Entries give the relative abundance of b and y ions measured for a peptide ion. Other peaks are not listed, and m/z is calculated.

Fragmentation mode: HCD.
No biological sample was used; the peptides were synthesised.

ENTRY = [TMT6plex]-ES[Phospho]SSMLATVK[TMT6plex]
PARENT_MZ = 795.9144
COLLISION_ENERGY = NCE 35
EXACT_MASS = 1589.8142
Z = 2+
# mz|I(rel)|assignment
359.213|420|b1
376.276|999|y1
475.344|280|y2
526.211|70|b2
576.392|340|y3
647.429|350|y4
700.275|20|b4
760.513|170|y5
831.316|40|b5
891.553|80|y6
944.400|40|b6
978.586|80|y7
1015.437|20|b7
1065.618|110|y8

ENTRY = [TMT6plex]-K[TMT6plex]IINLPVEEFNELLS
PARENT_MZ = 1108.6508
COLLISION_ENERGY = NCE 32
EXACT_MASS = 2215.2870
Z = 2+
# mz|I(rel)|assignment
219.134|20|y2
587.428|90|b1
618.926|200|b7^2
683.447|290|b8^2
700.512|80|b2
747.968|699|b9^2
813.596|90|b3
821.503|320|b10^2
878.524|450|b11^2
927.639|170|b4
943.045|999|b12^2
999.587|190|b13^2
1040.723|320|b5
1056.130|30|b14^2
1137.776|10|b6
1236.844|70|b7
1365.887|50|b8
1494.930|40|b9
1641.998|10|b10

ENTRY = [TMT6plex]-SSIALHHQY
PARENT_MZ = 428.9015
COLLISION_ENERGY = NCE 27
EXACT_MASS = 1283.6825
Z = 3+
# mz|I(rel)|assignment
182.081|979|y1
292.632|170|y4^2
404.234|759|b2
419.753|190|b6^2
447.199|460|y3
488.282|559|b7^2
517.318|999|b3
552.312|639|b8^2
584.258|500|y4
588.355|729|b4
697.342|290|y5
701.440|230|b5
768.379|160|y6
838.498|679|b6

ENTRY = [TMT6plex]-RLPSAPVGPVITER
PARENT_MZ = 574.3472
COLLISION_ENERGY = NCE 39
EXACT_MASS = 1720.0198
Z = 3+
# mz|I(rel)|assignment
175.119|679|y1
193.639|180|b1^2
250.181|50|b2^2
298.708|40|b3^2
304.162|60|y2
342.224|380|b4^2
357.711|160|y6^2
377.742|460|b5^2
386.222|40|y7^2
386.271|120|b1
405.209|230|y3
426.269|999|b6^2
475.803|330|b7^2
484.282|140|y9^2
499.355|50|b2
504.314|699|b8^2
518.293|460|y4
519.801|10|y10^2
552.840|190|b9^2
602.374|470|b10^2
617.362|240|y5
658.916|120|b11^2
683.440|90|b4
714.414|400|y6
754.477|270|b5
771.436|929|y7
773.961|50|b13^2
851.530|10|b6
870.504|260|y8
950.598|50|b7
967.557|210|y9
1007.620|80|b8
1038.594|30|y10
1125.626|20|y11
1222.679|30|y12

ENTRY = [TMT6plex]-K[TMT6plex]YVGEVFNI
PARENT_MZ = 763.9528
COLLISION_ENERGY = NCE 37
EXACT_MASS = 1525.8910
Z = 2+
# mz|I(rel)|assignment
132.102|10|y1
246.145|80|y2
393.213|20|y3
453.794|80|b4^2
518.316|999|b5^2
567.850|490|b6^2
587.428|90|b1
641.384|190|b7^2
698.405|140|b8^2
750.491|50|b2
849.560|40|b3
906.581|30|b4
1035.624|180|b5
1134.692|70|b6
1281.761|20|b7

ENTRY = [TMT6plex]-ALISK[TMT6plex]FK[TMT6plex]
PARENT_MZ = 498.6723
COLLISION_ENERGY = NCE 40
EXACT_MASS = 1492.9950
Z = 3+
# mz|I(rel)|assignment
301.207|999|b1
376.276|526|y1
414.291|851|b2
440.805|108|y3^2
484.321|446|y4^2
486.336|203|b5^2
523.344|459|y2
527.375|432|b3
540.863|459|y5^2
559.871|108|b6^2
597.405|486|y6^2
614.407|122|b4
880.602|27|y3
967.634|135|y4
1080.718|27|y5